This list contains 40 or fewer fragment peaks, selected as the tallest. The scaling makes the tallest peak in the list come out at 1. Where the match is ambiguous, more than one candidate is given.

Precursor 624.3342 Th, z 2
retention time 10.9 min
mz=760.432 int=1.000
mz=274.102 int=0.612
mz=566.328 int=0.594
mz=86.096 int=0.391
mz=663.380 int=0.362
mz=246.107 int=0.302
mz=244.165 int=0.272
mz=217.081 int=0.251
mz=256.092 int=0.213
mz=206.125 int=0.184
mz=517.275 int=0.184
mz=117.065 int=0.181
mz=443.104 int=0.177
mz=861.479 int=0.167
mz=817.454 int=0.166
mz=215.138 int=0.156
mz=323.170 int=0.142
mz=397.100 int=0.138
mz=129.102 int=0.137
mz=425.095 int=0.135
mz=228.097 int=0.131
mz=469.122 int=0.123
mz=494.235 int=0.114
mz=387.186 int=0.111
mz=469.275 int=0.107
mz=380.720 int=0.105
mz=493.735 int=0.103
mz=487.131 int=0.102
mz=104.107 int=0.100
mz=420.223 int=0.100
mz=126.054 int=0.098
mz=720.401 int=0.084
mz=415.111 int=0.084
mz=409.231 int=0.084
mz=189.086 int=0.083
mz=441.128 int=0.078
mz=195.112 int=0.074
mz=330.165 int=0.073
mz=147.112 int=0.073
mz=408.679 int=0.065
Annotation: y1 at 147.11, y2 at 244.17, y4 at 469.28, y5 at 566.33, y6 at 663.38, y7 at 760.43, y7++ at 380.72, y8 at 861.48, b2 at 274.10, b3 at 387.19, y1-H2O at 129.10, b2-H2O at 256.09, a1 at 117.07, a2 at 246.11, internal PP at 195.11, internal IT at 215.14, internal PPQ at 323.17, internal PPPQ at 420.22, internal PPPPQ at 517.28, imm L/I at 86.10
Matches:
1. [Carbamidomethyl]-SEITPPPPQPK	0.70
2. anything else	0.30
Measured neutral mass: 1246.654 Da

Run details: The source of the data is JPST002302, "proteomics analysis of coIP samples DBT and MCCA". Sample from Mus musculus. Sample conditions: genotype: wild type; treatment: anti-DBT antibody pull-down. The proteins had been digested by trypsin. Acquired on Q Exactive with HCD.